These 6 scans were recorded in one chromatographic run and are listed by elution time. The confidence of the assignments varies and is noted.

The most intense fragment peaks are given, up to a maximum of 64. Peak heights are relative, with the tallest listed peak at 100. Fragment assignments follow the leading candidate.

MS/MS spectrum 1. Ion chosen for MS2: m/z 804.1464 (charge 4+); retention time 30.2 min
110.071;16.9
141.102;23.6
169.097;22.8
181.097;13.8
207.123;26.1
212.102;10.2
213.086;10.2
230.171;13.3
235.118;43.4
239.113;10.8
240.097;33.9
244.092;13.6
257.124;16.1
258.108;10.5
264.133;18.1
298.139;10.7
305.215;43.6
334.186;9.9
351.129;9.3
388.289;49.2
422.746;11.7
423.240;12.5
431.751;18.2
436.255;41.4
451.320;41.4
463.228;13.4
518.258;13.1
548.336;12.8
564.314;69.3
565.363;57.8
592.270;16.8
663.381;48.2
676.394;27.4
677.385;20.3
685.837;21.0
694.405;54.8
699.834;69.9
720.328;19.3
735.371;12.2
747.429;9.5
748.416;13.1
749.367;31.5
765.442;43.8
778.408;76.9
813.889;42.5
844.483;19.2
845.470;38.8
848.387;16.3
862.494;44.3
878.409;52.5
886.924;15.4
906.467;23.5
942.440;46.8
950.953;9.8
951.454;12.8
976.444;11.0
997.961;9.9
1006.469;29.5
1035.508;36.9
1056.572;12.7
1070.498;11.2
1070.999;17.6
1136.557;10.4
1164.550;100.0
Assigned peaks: nothing assigned
Proposed peptide: unassigned

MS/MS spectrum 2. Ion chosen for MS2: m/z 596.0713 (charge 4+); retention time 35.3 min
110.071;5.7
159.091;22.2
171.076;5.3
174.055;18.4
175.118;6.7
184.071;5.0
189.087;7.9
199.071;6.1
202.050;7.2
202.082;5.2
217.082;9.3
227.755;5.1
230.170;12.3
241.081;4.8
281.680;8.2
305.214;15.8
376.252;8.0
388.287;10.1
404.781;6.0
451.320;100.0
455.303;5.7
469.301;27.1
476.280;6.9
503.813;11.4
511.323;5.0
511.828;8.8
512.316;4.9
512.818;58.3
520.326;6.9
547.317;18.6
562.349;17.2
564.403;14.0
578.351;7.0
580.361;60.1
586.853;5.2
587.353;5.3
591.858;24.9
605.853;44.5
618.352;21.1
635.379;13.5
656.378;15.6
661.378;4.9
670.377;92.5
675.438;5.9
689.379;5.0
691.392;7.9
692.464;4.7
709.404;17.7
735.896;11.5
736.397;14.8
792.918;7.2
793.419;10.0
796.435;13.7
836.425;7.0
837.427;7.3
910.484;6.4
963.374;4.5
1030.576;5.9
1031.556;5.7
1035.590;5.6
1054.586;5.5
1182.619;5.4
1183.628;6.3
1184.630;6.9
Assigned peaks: 451.32 -> y1 +K[+304.2071], 580.36 -> y2 +E, 709.40 -> y3 +E, 796.44 -> y4 +S, 910.48 -> y5 +N, 376.25 -> b1 +[+304.2071]-A, 404.78 -> b2 2+ +K[+304.2071], 469.30 -> b3 2+ +E, 512.82 -> b4 2+ +S, 605.85 -> b5 2+ +W, 670.38 -> b6 2+ +E, 735.90 -> b7 2+ +M, 792.92 -> b8 2+ +N, 562.35 -> y2-H2O, 281.68 -> y2-H2O 2+, 691.39 -> y3-H2O, 503.81 -> b4-H2O 2+, 661.38 -> b6-H2O 2+, 184.07 -> int. NS-H2O, 189.09 -> int. ES-CO, 199.07 -> int. ES-H2O, 202.08 -> int. NS, 217.08 -> int. ES, 159.09 -> Imm-W, 305.21 -> intact tag, 736.40 -> b7 2+ isotope, 793.42 -> b8 2+ isotope
Proposed peptide: [+304.2071]-AK[+304.2071]ESWEMNSEEK[+304.2071] via the M+1 peak
P(correct): 0.99
Modifications: a TMTpro tag on the N-terminus, a TMTpro tag on K2 and a TMTpro tag on K12

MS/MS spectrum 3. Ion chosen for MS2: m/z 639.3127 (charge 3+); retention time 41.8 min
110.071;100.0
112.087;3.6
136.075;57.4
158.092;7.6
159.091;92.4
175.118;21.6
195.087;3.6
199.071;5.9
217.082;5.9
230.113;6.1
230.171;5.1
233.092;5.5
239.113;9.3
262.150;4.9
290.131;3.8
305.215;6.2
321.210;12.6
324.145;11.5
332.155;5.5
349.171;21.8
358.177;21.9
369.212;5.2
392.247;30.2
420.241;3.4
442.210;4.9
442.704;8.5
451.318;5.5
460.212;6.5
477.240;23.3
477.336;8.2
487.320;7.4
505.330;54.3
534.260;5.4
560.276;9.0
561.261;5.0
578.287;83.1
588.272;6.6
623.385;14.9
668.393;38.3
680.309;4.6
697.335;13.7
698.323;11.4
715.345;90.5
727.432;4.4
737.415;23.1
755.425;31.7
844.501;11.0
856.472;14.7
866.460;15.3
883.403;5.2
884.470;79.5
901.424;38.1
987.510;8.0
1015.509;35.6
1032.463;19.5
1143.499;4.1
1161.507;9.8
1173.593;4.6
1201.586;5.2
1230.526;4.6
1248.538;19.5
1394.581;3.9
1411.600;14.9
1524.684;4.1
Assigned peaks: 175.12 -> y1 +R, 262.15 -> y2 +S, 477.24 -> y4 +QS, 578.29 -> y5 +T, 715.35 -> y6 +H, 358.18 -> y6 2+, 901.42 -> y7 +W, 1032.46 -> y8 +M, 1161.51 -> y9 +E, 1248.54 -> y10 +S, 1411.60 -> y11 +Y, 1524.68 -> y12 +I, 392.25 -> b1 +[+304.2071]-S, 505.33 -> b2 +I, 668.39 -> b3 +Y, 755.43 -> b4 +S, 884.47 -> b5 +E, 1015.51 -> b6 +M, 1201.59 -> b7 +W, 158.09 -> y1-NH3, 332.16 -> y3-NH3, 460.21 -> y4-NH3, 560.28 -> y5-H2O, 561.26 -> y5-NH3, 697.34 -> y6-H2O, 698.32 -> y6-NH3, 349.17 -> y6-H2O 2+, 442.21 -> y7-H2O 2+, 442.70 -> y7-NH3 2+, 1143.50 -> y9-H2O, 1230.53 -> y10-H2O, 1394.58 -> y11-NH3, 487.32 -> b2-H2O, 737.42 -> b4-H2O, 866.46 -> b5-H2O, 477.34 -> a2, 727.43 -> a4, 856.47 -> a5, 987.51 -> a6, 1173.59 -> a7, 199.07 -> int. SE-H2O, 217.08 -> int. SE, 230.11 -> int. TQ, 239.11 -> int. HT, 324.15 -> int. WH, 110.07 -> Imm-H, 112.09 -> Imm-R-NH3, 136.08 -> Imm-Y, 159.09 -> Imm-W, 305.22 -> intact tag
Proposed peptide: [+304.2071]-SIYSEMWHTQSSR
P(correct): 0.99
Modifications: a TMTpro tag on the N-terminus

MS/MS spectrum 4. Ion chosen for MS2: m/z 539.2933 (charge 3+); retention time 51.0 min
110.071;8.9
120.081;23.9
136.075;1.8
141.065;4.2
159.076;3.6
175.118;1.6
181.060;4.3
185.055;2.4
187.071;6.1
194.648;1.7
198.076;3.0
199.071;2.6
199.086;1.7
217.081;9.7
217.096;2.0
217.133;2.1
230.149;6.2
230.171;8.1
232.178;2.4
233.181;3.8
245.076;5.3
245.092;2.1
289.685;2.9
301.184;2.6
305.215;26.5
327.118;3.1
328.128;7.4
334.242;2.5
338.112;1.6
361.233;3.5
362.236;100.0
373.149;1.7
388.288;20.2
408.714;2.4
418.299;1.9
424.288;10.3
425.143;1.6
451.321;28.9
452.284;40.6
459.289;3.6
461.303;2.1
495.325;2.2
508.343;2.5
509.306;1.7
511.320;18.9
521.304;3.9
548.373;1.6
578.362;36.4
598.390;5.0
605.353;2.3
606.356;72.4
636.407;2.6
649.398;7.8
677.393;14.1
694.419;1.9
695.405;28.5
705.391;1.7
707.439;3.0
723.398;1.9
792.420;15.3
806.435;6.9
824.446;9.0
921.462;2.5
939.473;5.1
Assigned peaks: 451.32 -> y1 +K[+304.2071], 598.39 -> y2 +F, 695.41 -> y3 +N[-17.0265], 824.45 -> y4 +E, 939.47 -> y5 +D, 362.24 -> b1 +[+304.2071]-G, 459.29 -> b2 +P, 606.36 -> b3 +F, 677.39 -> b4 +A, 792.42 -> b5 +D, 921.46 -> b6 +E, 806.44 -> y4-H2O, 334.24 -> a1, 578.36 -> a3, 649.40 -> a4, 159.08 -> int. AD-CO, 187.07 -> int. AD, 217.08 -> int. DE-CO, 217.10 -> int. N[-17.0265]F-CO, 245.08 -> int. DE, 245.09 -> int. N[-17.0265]F, 120.08 -> Imm-F, 305.22 -> intact tag
Proposed peptide: [+304.2071]-GPFADEN[-17.0265]FK[+304.2071]
P(correct): 0.75
Also possible: anything else, 0.25

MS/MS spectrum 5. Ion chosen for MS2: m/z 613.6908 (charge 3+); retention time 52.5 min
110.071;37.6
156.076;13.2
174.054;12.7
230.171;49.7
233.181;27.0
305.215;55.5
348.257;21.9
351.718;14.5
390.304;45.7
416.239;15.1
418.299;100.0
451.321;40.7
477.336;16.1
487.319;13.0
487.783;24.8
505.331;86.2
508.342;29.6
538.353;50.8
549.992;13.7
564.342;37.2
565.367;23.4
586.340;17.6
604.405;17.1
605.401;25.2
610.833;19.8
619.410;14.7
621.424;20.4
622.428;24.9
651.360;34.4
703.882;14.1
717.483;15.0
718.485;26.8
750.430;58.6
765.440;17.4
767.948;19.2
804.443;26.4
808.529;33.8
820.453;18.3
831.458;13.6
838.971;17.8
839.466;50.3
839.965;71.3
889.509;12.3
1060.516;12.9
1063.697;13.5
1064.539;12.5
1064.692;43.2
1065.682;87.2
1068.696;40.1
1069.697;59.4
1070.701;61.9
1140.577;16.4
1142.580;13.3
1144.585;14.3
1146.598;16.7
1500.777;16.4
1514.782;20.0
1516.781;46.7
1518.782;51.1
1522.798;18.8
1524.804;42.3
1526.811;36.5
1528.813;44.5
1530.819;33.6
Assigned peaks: 451.32 -> y1 +K[+304.2071], 538.35 -> y2 +S, 750.43 -> y4 +PD, 418.30 -> b1 +[+304.2071]-L, 505.33 -> b2 +S, 820.45 -> b4 +PW[+31.9898], 651.36 -> b8 2+, 889.51 -> y5-NH3, 610.83 -> y7-NH3 2+, 487.32 -> b2-H2O, 390.30 -> a1, 477.34 -> a2, 305.22 -> intact tag
Proposed peptide: [+304.2071]-LSPW[+31.9898]IRPDSK[+304.2071]
P(correct): 0.90
Modifications: a TMTpro tag on the N-terminus, dioxidation on W4 and a TMTpro tag on K10

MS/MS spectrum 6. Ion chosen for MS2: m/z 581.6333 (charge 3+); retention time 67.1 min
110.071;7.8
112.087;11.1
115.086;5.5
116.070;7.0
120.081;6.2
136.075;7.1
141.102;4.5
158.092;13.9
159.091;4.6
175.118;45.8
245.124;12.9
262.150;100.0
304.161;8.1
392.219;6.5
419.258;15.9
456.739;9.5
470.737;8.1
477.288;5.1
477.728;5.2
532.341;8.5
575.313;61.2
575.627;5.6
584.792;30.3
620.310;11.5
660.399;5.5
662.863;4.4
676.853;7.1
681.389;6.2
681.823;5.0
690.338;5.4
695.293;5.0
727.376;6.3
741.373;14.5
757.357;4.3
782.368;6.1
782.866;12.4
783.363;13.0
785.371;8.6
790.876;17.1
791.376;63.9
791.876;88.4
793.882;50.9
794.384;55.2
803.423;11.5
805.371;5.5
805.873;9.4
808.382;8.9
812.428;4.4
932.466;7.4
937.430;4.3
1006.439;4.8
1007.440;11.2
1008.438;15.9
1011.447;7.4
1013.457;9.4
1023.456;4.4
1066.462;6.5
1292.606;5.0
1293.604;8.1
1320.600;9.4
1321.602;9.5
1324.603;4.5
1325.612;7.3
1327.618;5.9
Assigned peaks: 175.12 -> y1 +R, 262.15 -> y2 +S, 575.31 -> y5 +ALE, 690.34 -> y6 +D, 803.42 -> y7 +I, 477.73 -> y8 2+ +E[+21.9819], 419.26 -> b1 +[+304.2071]-N, 532.34 -> b2 +L, 660.40 -> b3 +Q, 158.09 -> y1-NH3, 245.12 -> y2-NH3, 1066.46 -> y9-NH3, 575.63 -> precursor-H2O 3+, 112.09 -> Imm-R-NH3
Proposed peptide: [+304.2071]-NLQEEIDALESR, carrying a sodium ion in place of a proton (+21.982 Da) at an undetermined site
P(correct): 0.90

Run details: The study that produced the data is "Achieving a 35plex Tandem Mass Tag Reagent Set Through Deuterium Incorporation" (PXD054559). The origin of the sample is Homo sapiens. Conditions of this sample: material: cells. The protein sample was treated with trypsin for digestion. The fragmentation method was HCD.